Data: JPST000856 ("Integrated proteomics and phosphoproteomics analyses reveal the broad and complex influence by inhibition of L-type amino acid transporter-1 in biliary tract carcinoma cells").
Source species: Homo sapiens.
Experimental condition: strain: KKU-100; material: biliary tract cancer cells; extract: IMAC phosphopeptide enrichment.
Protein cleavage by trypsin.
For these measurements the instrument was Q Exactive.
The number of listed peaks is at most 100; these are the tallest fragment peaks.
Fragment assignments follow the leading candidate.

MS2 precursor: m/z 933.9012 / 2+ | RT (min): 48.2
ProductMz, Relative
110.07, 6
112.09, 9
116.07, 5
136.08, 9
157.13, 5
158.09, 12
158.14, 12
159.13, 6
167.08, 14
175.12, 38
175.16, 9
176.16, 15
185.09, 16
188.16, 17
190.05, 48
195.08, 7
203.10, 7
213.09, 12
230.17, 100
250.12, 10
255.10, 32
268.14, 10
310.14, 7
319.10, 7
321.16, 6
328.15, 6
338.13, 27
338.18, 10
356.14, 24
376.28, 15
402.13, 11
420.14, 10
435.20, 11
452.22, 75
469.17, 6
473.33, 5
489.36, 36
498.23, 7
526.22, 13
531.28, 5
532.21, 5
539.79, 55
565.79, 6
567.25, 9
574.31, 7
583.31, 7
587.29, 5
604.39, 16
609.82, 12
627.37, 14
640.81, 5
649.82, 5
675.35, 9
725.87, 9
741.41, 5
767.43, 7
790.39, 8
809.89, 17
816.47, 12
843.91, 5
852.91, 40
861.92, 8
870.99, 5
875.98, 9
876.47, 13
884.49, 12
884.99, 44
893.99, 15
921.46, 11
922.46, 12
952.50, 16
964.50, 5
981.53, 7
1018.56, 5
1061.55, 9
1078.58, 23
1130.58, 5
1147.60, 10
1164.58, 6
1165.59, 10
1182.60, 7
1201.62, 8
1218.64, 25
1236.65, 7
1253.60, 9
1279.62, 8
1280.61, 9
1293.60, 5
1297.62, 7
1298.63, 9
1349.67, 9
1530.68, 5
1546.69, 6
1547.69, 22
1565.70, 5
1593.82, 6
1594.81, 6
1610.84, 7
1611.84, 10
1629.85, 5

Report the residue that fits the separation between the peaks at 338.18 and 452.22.
Peak-to-peak difference 114.04; matches asparagine (N), residue mass 114.04.

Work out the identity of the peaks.
* 112.09 = imm. R-NH3
* 136.08 = imm. Y
* 158.09 = y_1-NH3
* 175.12 = y_1
* 190.05 = b_1
* 230.17 = tag ion
* 255.10 = b_2-CH4SO
* 319.10 = b_2
* 321.16 = y_2-NH3
* 338.18 = y_2
* 356.14 = b_3-CH4SO
* 402.13 = b_3-H2O
* 420.14 = b_3
* 435.20 = y_3-NH3
* 452.22 = y_3
* 531.28 = y_7-NH3++
* 539.79 = y_7++
* 567.25 = y_4
* 574.31 = y_8-H3PO4++
* 609.82 = y_9-H3PO4++
* 627.37 = internal-PGK[TMT6plex]D
* 675.35 = y_10-H3PO4++
* 725.87 = y_11-H3PO4++
* 741.41 = internal-PGK[TMT6plex]DN
* 790.39 = y_12-H3PO4++
* 964.50 = y_6-NH3
* 981.53 = y_6
* 1061.55 = y_7-NH3
* 1078.58 = y_7
* 1147.60 = y_8-H3PO4
* 1218.64 = y_9-H3PO4
* 1349.67 = y_10-H3PO4

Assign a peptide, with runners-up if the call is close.
[Acetyl]-M[Oxidation]ETMAS[Phospho]PGK[TMT6plex]DNYR
Assignment confidence: 0.99